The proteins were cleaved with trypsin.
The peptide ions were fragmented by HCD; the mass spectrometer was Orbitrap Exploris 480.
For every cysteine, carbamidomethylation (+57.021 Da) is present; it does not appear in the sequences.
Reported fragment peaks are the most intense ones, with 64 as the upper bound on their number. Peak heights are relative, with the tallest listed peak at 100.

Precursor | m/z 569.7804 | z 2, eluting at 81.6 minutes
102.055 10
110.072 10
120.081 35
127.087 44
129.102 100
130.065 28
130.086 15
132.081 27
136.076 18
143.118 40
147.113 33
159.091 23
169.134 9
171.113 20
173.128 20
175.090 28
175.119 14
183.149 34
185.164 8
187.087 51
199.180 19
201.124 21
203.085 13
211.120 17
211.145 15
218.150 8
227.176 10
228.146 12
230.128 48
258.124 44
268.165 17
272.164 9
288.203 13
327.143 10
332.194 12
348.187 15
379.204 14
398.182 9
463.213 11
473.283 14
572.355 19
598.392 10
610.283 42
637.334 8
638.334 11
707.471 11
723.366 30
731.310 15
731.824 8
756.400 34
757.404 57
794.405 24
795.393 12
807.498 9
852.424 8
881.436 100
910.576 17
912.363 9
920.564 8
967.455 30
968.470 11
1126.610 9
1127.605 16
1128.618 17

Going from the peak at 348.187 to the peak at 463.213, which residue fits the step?
A difference of 115.026 is observed; it matches aspartate (D), residue mass 115.027.

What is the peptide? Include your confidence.
AWSAIFDNSK
Confidence: 99%

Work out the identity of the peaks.
imm F (120.081); y1-H2O (129.102); y1-NH3 (130.086); y1 (147.113); imm W (159.091); a2 (230.128); b2 (258.124); b3-H2O (327.143); internal-AIF (332.194); y3 (348.187); b4-H2O (398.182); y4 (463.213); y5 (610.283); y6 (723.366); y7 (794.405); y8 (881.436)

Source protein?
RNA binding protein (RL3032, Q1MEV4, Rhizobium johnstonii), residues 289 to 298; it is shared, with other genes numbering 13.

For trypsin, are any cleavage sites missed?
No missed sites.

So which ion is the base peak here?
The peak at m/z 881.436 is the ion y8, which here means the last 8 residues (SAIFDNSK), charge 1+.